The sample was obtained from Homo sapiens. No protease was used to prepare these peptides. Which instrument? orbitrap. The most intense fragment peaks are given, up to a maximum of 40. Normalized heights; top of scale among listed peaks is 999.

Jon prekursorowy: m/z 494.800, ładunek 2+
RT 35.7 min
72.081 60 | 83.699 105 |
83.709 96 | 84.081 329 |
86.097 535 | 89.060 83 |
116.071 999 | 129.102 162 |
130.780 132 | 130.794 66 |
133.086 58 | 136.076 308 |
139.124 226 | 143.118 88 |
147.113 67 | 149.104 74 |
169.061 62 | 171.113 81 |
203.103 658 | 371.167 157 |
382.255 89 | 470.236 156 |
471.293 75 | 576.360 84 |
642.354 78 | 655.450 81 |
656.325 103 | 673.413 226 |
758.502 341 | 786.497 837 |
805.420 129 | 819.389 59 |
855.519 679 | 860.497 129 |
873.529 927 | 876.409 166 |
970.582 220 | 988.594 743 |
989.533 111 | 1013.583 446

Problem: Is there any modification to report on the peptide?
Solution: None to report.

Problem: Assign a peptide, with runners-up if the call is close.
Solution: KPRPPPLSP
Confidence: confident

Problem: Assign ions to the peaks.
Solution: {"y1": 116.07, "y2": 203.10, "y8": 860.50, "b3": 382.26, "b5": 576.36, "b6": 673.41, "b7": 786.50, "b8": 873.53, "b8-H2O": 855.52, "a7": 758.50, "prec": 988.59, "K-NH3 immonium": 84.08, "L/I immonium": 86.10}

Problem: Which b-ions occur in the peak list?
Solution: b3, b5, b6, b7 and b8.

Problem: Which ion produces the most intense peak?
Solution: What appears at m/z 116.071 is y1, namely the last residue (P), charge 1+.

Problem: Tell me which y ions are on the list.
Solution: y1, y2 and y8.